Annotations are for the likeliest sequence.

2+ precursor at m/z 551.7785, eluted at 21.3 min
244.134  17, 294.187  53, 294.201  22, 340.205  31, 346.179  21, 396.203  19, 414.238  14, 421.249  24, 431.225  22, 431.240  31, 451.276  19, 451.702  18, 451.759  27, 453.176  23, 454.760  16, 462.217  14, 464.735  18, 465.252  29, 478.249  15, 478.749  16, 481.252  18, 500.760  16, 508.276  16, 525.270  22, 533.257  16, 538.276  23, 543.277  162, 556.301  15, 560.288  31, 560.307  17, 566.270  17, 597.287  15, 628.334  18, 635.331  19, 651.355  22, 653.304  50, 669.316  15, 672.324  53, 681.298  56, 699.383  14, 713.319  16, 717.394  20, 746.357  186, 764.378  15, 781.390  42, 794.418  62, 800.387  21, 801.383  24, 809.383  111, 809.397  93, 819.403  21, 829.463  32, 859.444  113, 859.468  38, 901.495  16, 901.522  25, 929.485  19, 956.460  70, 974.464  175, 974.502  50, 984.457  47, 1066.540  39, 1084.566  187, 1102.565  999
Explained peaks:
294.19  y2 +FK
431.24  y3 +H
560.29  y4 +E
746.36  y6 +GE
859.44  y7 +L
974.46  y8 +D
244.13  b2 +KD
414.24  b4 +LG
543.28  b5 +E
672.32  b6 +E
809.38  b7 +H
956.46  b8 +F
525.27  b5-H2O
781.39  a7
1102.57  precursor
453.18  internal-GEEH
Suggested sequence: KDLGEEHFK (99%)
PTMs: none
Formula: C49H75N13O16
Calculated monoisotopic mass: 1101.5455 Da
Precursor mass error: -2.7 ppm
Source protein: Albumin (ALB, P02769)
Location: 36-44
Protein's organism: Bos taurus
Precursor neutral mass: 1101.542 Da
Order not fixed by the main ion series: none

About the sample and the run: Species of origin: Arabidopsis thaliana. The sample: material: seedlings; time: 10 days; extract: anti-GFP immunoprecipitation. Peptides were generated by digestion with trypsin. Instrument: timsTOF Pro, CID.